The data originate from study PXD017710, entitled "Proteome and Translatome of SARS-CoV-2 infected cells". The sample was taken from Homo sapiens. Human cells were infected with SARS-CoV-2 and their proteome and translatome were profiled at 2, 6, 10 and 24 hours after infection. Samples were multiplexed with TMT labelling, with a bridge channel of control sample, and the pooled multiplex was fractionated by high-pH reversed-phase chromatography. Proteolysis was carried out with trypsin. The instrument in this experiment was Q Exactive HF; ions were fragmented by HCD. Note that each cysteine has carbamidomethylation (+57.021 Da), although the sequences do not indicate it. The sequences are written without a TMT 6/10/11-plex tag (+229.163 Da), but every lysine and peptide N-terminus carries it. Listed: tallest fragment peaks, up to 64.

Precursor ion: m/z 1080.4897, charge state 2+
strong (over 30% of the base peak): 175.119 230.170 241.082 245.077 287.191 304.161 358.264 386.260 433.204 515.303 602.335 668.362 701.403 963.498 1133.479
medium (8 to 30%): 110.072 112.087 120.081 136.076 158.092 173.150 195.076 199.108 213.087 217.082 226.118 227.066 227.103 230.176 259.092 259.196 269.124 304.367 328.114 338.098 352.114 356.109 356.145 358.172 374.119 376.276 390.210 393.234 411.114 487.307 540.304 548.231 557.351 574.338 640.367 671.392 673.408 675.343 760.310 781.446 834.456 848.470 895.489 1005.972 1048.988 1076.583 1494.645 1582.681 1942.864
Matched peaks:
175.119 y(1) +R
304.161 y(2) +E
433.204 y(3) +E
548.231 y(4) +D
287.191 b(1) +G
386.260 b(2) +V
515.303 b(3) +E
602.335 b(4) +S
701.403 b(5) +V
848.470 b(6) +F
963.498 b(7) +D
1076.583 b(8) +I
158.092 y(1)-NH3
1133.479 y(9)-CH4SO
1494.645 y(12)-CH4SO
259.196 a(1)
358.264 a(2)
487.307 a(3)
574.338 a(4)
673.408 a(5)
356.109 EDE-H2O internal
374.119 EDE internal
112.087 immonium R-NH3
120.081 immonium F
230.170 cleaved tag
Possible sequences:
- GVESVFDIM(ox)EMEDEER [65%]
- GVESVFDIMEM(ox)EDEER [30%]
Source protein: U5 small nuclear ribonucleoprotein 200 kDa helicase (SNRNP200, O75643); Species: Homo sapiens; Observed mass: 2158.965 Da